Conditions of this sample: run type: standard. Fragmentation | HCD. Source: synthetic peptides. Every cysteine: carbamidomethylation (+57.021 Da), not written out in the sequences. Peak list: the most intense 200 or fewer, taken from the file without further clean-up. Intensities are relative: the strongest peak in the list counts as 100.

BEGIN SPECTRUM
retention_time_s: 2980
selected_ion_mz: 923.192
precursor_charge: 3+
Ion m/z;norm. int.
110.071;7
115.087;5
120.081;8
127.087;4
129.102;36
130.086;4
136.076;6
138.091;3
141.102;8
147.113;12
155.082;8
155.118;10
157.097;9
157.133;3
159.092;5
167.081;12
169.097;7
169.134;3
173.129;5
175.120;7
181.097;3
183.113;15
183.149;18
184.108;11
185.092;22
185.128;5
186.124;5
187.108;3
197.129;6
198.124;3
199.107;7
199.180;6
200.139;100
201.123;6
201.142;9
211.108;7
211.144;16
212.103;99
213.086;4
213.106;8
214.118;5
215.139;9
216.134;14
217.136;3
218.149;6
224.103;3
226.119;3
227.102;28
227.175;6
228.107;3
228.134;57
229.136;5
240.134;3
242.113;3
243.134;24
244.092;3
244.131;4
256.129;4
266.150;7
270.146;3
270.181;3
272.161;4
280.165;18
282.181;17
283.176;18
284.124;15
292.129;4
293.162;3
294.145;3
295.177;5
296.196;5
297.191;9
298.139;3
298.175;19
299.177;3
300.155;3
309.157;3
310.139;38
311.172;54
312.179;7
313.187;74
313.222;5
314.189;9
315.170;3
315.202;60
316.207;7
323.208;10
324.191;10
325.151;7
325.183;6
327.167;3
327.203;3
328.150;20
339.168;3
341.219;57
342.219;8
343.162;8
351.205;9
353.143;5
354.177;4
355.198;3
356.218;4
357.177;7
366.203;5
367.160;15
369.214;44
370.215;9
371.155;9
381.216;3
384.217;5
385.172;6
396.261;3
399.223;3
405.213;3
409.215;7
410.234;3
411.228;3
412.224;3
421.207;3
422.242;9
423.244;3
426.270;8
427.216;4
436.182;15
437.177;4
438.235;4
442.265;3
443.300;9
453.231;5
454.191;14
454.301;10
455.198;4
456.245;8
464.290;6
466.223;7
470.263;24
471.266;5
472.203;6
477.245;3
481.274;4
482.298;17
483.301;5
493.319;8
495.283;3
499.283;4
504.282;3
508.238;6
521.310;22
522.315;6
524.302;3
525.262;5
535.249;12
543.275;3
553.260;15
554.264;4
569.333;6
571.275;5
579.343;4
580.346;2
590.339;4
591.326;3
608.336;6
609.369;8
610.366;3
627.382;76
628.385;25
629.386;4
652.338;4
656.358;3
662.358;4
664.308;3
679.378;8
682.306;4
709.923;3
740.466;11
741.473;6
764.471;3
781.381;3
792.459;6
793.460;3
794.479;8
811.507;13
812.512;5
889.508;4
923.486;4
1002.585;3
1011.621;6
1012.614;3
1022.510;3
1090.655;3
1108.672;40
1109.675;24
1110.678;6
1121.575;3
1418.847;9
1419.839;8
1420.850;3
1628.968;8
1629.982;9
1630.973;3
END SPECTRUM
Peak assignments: y1 +K = 147.113; y2 +A = 218.149; y3 +P = 315.202; y4 +K = 443.300; y6 +PS = 627.382; y7 +L = 740.466; y8 +A = 811.507; y10 +SI = 1011.621; y11 +P = 1108.672; y14 +PNV = 1418.847; y14++ = 709.923; y16 +PL = 1628.968; b2 +NL = 228.134; b3 +L = 341.219; b4 +E = 470.263; b5 +V = 569.333; b6 +S = 656.358; y1-H2O = 129.102; y1-NH3 = 130.086; y2-NH3 = 201.123; y3-H2O = 297.191; y3-NH3 = 298.175; y4-NH3 = 426.270; y6-H2O = 609.369; y8-NH3 = 794.479; y11-H2O = 1090.655; b2-NH3 = 211.108; b3-H2O = 323.208; b3-NH3 = 324.191; b4-NH3 = 453.231; b10-H2O = 1022.510; b11-H2O = 1121.575; a2 = 200.139; a3 = 313.222; a4 = 442.265; internal-SGP-H2O = 224.103; internal-VSG-H2O = 226.119; internal-SGP = 242.113; internal-VSG = 244.131; internal-SIA = 272.161; internal-ALP = 282.181; internal-GPE = 284.124; internal-PSK-H2O = 295.177; internal-PET-H2O = 310.139; internal-PNV = 311.172; internal-PSK = 313.187; internal-PET = 328.150; internal-LLE = 356.218; internal-PSIA = 369.214; internal-SGPE = 371.155; internal-GPET = 385.172; internal-PLPN = 422.242; internal-PETV = 427.216; internal-PSKPA = 481.274; internal-PSIAL = 482.298; internal-PLPNV = 521.310; a2 isotope = 201.142; b2 isotope = 229.136; y3-NH3 isotope = 299.177; internal-PSK isotope = 314.189; y3 isotope = 316.207; b3 isotope = 342.219; internal-PSIA isotope = 370.215; internal-PLPN isotope = 423.244; b4 isotope = 471.266; internal-PSIAL isotope = 483.301; internal-PLPNV isotope = 522.315; y6 isotope = 628.385; y6 2nd isotope = 629.386; y7 isotope = 741.473; y8 isotope = 812.512; y11 isotope = 1109.675; y11 2nd isotope = 1110.678; y14 isotope = 1419.839; y14 2nd isotope = 1420.850; y16 isotope = 1629.982; y16 2nd isotope = 1630.973
Putative IDs:
1) NLLEVSGPETVPLPNVPSIALPSKPAK	99%
Mods: none
Formula: C126H211N31O38
Calculated mass: 2766.5531 Da
Bond coverage: 16 of 26